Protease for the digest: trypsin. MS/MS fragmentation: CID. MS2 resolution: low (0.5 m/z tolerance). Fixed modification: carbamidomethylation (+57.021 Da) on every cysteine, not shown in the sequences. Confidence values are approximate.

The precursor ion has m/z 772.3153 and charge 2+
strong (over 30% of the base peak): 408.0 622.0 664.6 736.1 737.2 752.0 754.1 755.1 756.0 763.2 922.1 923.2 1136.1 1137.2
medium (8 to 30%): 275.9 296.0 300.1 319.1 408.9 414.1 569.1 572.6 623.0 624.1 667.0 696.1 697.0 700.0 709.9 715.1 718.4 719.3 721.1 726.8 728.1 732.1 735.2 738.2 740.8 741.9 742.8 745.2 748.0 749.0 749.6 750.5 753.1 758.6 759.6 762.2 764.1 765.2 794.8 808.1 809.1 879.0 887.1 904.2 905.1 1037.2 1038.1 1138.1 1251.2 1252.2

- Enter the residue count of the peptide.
  Peptide length = 14 residues.

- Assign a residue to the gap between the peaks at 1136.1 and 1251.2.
  Observed difference: 115.1. Matching residue: aspartate (D). Residue mass: 115.0.

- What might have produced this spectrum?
  1. EPYSTSASVDVDCN (very high)

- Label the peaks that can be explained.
  275.9 (y2-NH3); 408.0 (y3); 408.9 (y3 isotope); 622.0 (y5); 623.0 (y5 isotope); 721.1 (y6); 736.1 (b7); 763.2 (prec-H2O 2+); 808.1 (y7); 809.1 (y7 isotope); 879.0 (y8); 904.2 (b9-H2O); 905.1 (b9-H2O isotope); 922.1 (b9); 923.2 (b9 isotope); 1037.2 (b10); 1038.1 (b10 isotope); 1136.1 (b11); 1137.2 (b11 isotope); 1251.2 (b12)

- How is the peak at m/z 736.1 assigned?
  m/z 736.1 is assigned as b7, that is, the first 7 residues (EPYSTSA), charge 1+.

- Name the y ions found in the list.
  y3, y5, y6, y7 and y8.

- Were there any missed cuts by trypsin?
  None.